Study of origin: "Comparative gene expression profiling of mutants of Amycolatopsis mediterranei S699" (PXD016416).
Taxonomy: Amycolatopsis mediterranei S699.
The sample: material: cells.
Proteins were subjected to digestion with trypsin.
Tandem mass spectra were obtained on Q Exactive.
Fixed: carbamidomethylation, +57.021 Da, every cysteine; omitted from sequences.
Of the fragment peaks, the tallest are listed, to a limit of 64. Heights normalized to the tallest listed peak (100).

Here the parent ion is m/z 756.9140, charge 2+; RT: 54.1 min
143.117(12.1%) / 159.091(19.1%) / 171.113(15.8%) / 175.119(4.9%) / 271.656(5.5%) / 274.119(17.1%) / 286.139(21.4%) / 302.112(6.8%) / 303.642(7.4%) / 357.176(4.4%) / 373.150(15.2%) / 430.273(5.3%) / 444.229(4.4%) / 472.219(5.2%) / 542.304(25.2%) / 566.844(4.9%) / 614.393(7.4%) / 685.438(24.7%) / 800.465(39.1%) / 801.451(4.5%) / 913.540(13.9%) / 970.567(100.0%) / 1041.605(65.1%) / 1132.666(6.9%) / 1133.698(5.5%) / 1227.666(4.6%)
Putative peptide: VADWAGLDAAIALAR (near certain)
Formula: C68H109N19O20
Precursor mass error: +2.5 ppm
Intensity explained: 86%
Backbone bonds with an ion: 10 of 14
Measured neutral mass: 1511.813 Da
Order not shown by the fragments: V1-A2, A10-I11, A12-A14
What each peak is: a2 (143.117) | W immonium (159.091) | b2 (171.113) | y1 (175.119) | internal-DW-CO (274.119) | b3 (286.139) | internal-DW (302.112) | internal-AGLD (357.176) | internal-ADW (373.150) | y4 (430.273) | b4 (472.219) | y6 (614.393) | y7 (685.438) | y8 (800.465) | y9 (913.540) | y10 (970.567) | y11 (1041.605) | y12 (1227.666)